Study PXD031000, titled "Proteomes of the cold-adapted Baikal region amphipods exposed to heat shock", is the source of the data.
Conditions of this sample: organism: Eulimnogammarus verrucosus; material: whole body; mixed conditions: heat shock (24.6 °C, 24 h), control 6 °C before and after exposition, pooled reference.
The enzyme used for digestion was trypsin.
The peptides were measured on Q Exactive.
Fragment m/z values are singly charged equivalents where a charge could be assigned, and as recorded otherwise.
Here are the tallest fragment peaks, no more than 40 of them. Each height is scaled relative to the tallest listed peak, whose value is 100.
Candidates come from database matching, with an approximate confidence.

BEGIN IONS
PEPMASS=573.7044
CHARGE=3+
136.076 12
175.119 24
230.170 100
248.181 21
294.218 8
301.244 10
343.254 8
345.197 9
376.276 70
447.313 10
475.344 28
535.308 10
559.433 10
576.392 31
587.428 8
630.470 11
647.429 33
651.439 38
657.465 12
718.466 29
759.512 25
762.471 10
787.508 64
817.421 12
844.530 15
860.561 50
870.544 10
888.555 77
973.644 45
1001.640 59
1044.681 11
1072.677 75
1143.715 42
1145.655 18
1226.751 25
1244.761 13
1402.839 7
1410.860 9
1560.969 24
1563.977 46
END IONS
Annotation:
230.170,intact tag
888.555,b4
1072.677,b6
376.276,y1
787.508,b3
1001.640,b5
860.561,a4
973.644,a5
1143.715,b7
647.429,y4
576.392,y3
718.466,y5
475.344,y2
1226.751,b8-H2O
759.512,a3
1244.761,b8
1044.681,a6
630.470,a2
559.433,a1
870.544,b4-H2O
587.428,b1
294.218,b1++
Interpretation: (tmt)-K(tmt)AETLAATVK(tmt)
Certainty: 0.99
Modifications: a TMT 6/10/11-plex tag on the N-terminus, a TMT 6/10/11-plex tag on K1 and a TMT 6/10/11-plex tag on K10
Error: +0.2 ppm
Intensity explained: 74%
Cleavages seen: 8 of 9
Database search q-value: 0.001
Residues whose order the peaks leave open: A2-E3